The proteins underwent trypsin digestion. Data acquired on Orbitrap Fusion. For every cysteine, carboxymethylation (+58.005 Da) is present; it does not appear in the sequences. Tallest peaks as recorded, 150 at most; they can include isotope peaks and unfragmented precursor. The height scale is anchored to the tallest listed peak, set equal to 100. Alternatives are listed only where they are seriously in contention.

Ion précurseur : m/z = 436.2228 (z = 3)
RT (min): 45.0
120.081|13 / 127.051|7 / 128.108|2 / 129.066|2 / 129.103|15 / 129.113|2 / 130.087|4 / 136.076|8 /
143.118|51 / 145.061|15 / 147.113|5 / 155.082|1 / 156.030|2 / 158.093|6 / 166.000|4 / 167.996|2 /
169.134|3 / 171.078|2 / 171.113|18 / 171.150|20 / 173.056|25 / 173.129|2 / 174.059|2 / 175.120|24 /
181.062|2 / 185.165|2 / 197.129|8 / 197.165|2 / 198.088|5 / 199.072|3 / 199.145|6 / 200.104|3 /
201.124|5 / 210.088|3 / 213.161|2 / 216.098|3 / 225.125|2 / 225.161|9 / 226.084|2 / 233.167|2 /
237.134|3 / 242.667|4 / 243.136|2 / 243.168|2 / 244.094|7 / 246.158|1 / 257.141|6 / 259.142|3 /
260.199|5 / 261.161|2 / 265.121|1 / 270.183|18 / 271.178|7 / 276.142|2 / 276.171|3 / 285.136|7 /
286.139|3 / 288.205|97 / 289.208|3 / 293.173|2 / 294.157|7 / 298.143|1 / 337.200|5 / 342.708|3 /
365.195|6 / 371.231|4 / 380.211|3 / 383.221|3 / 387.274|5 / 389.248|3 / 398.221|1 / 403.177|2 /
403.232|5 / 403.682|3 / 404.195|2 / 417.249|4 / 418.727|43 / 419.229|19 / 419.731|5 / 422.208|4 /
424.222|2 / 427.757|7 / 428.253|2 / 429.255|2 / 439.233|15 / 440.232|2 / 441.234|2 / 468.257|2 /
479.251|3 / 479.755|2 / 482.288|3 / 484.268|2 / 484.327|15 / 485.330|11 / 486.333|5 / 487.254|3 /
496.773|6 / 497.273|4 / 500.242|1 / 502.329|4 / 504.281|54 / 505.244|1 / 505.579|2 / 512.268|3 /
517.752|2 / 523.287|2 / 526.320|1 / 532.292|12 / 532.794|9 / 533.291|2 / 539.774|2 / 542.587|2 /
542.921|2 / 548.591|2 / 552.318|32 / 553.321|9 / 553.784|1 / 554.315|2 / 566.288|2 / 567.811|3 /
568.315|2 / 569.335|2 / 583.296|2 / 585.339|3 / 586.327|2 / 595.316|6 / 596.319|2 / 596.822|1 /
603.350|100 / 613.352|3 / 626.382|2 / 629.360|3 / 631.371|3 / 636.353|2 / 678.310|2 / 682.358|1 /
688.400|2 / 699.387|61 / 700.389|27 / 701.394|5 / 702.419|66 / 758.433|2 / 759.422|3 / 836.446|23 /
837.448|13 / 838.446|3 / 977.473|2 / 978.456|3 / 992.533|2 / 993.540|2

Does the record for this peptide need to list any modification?
None.

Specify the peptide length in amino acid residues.
A total of 12 residues.

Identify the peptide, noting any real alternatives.
DGAAGVHFIYTR
Certainty: very strong, 99%
Other candidates: nothing close

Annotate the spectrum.
120.081	Imm-F
129.113	Imm-R
136.076	Imm-Y
145.061	a2
158.093	y1-NH3
173.056	b2
174.059	b2 iso1
175.120	y1
200.104	internal GAA
216.098	a3
226.084	b3-H2O
244.094	b3
259.142	y2-NH3
276.171	y2
294.157	internal GVH
365.195	internal AGVH
398.221	internal HFI
418.727	y6^2
419.229	y6^2 iso1
419.731	y6^2 iso2
422.208	y3-NH3
439.233	y3
468.257	y7^2
496.773	y8^2
497.273	y8^2 iso1
523.287	y9-H2O^2
532.292	y9^2
532.794	y9^2 iso1
533.291	y9^2 iso2
552.318	y4
553.321	y4 iso1
567.811	y10^2
568.315	y10^2 iso1
682.358	y5-NH3
699.387	y5
700.389	y5 iso1
701.394	y5 iso2
836.446	y6
837.448	y6 iso1
838.446	y6 iso2
992.533	y8
993.540	y8 iso1